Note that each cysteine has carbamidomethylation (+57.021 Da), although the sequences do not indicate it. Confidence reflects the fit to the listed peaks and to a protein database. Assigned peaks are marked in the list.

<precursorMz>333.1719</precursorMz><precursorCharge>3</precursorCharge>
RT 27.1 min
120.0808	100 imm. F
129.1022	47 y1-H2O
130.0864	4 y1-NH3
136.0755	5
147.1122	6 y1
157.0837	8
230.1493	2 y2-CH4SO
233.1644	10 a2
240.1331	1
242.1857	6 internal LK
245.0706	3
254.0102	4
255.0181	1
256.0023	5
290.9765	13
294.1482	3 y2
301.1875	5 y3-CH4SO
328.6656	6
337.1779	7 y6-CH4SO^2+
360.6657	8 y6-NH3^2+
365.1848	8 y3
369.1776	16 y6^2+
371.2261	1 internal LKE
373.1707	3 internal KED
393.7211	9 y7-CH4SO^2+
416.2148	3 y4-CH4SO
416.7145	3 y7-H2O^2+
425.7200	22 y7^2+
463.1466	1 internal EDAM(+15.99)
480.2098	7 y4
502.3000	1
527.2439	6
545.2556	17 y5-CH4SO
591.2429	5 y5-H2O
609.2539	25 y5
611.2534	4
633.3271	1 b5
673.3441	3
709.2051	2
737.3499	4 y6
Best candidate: FLKEDAM(+15.99)K 99%
PTMs: oxidation on M7; Error: -1.1 ppm; Backbone bonds with an ion: 7 of 7; Protein: MHC class I polypeptide-related sequence A (MICA, Q29983); Position in protein: 168-175; Observed mass: 996.494 Da; Order not fixed by the main ion series: none

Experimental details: The sample was sourced from Homo sapiens. Which fragmentation method? HCD.